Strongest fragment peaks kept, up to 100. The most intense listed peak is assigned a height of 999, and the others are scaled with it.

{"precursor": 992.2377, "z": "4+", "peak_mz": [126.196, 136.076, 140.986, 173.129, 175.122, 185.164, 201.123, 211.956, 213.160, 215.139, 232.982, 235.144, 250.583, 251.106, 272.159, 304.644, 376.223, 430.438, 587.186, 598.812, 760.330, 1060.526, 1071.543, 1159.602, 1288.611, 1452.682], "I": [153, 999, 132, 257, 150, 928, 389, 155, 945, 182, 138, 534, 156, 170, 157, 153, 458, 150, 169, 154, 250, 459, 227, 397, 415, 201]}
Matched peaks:
136.08  immonium Y
173.13  int(TV-CO)
175.12  y1
185.16  a2
201.12  int(TV)
213.16  b2
376.22  b3
760.33  y7
1071.54  y10
Sequence: VLYVAGDTVWYDAIEDEIHTHQPEIIVVNGGDNQR, low
Measured neutral mass: 3964.922 Da

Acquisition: The sample is from Bacillus subtilis subsp. subtilis str. 168. Sample details: strain: 168. Peptides were generated by digestion with trypsin. Analysis was carried out on Q Exactive.